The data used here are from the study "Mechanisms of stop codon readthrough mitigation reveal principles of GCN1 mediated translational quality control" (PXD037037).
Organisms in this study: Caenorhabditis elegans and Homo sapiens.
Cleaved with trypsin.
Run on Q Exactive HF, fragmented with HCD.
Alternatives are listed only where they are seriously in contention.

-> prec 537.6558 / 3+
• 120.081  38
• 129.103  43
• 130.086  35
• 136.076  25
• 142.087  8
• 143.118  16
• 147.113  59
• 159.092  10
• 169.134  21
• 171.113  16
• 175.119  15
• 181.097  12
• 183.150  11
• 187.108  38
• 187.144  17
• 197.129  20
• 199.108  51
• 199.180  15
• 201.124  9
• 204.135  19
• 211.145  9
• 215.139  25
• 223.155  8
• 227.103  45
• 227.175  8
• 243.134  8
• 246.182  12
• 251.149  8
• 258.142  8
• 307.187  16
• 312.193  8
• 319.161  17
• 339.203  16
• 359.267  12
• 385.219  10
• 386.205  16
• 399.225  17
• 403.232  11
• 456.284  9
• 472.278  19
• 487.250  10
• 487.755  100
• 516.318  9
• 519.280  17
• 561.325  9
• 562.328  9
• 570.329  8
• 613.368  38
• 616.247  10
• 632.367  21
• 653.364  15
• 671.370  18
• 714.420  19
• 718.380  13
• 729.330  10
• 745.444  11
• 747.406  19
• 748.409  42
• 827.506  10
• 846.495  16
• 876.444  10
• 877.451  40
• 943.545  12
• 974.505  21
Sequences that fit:
* AVK[Carboxymethyl]VNTLITPLQQK (75%)
Annotated peaks:
y1: 147.113
y1-18: 129.103
y5: 613.368
y1-17: 130.086
y6: 714.420
b6: 671.370
a2: 143.118
b3-18: 339.203
b2: 171.113
y3-17: 386.205
y5^2: 307.187
b6-18: 653.364
y3: 403.232
y3-18: 385.219
y7: 827.506
y4: 516.318
b4: 456.284
b5: 570.329
internal ITP: 312.193
y2-17: 258.142